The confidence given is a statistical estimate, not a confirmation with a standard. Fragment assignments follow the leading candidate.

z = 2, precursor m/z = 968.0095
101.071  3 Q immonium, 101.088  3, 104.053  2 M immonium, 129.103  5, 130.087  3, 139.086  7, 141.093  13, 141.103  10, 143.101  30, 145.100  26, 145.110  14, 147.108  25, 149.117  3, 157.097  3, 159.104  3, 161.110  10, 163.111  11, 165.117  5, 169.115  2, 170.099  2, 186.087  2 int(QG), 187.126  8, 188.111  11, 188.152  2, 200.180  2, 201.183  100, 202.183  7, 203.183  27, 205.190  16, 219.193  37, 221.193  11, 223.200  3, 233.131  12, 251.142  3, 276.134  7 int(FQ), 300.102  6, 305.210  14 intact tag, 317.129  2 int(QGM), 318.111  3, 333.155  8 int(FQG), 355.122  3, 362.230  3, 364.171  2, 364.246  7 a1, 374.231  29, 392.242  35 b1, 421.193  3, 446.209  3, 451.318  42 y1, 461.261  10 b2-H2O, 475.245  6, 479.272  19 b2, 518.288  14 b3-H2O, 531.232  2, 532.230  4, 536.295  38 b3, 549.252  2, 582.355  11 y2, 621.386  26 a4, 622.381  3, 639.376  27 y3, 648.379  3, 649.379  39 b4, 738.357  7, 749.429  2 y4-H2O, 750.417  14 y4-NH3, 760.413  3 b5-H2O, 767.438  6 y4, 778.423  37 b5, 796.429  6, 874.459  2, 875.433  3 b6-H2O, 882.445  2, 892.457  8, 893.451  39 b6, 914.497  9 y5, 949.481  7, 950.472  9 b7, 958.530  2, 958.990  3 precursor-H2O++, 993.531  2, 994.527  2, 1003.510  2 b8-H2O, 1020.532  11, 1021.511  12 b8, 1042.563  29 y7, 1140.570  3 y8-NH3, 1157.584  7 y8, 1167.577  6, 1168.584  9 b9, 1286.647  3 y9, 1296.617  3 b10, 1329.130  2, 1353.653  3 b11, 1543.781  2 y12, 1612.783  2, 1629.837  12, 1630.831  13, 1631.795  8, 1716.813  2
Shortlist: {"(+304.21)-SSGIEN(+0.98)GAFQGMK(+304.21)": "confident, 99%"}
Elemental formula: C69[13C]14H135N21[15N]2O27S; Theoretical neutral mass: 1934.0029 Da; Mass error: +0.8 ppm; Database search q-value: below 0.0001; Protein match: Decorin (DCN, P07585); Species: Homo sapiens; Precursor neutral mass: 1934.004 Da; Residues whose order the peaks leave open: none

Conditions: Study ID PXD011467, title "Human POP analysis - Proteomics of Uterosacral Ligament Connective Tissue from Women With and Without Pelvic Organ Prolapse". This one is from Homo sapiens. Experimental condition: material: uterosacral ligament connective tissue. The sample was digested using trypsin. Acquisition was done on Q Exactive.